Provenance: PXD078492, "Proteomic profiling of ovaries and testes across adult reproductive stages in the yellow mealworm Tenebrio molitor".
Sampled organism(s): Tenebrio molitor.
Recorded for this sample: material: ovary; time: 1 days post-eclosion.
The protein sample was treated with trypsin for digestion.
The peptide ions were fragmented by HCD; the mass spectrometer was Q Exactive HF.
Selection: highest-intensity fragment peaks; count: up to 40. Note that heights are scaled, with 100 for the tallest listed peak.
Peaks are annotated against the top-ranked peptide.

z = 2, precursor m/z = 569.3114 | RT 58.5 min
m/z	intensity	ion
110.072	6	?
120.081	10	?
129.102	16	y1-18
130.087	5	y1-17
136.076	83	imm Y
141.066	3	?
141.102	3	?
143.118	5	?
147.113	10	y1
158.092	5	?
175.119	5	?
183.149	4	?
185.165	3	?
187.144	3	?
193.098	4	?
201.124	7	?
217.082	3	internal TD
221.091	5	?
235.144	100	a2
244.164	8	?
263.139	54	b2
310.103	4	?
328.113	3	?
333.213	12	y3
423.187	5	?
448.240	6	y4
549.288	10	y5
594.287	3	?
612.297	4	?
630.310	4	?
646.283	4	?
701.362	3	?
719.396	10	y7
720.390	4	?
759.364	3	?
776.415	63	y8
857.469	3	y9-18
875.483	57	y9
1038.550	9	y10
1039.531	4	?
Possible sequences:
* VYVGGLTDSVK, secure, 99%
Modifications: none
Chemical formula: C51H84N12O17
Calculated mass: 1136.6077 Da
Mass error: +0.4 ppm
Explained intensity: 79%
Bonds covered: 8 of 10
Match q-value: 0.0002
Source protein: Mediator of RNA polymerase II transcription subunit 17 (MED17, A0A8J6LEU8)
Order not fixed by the main ion series: G5-L6, S9-V10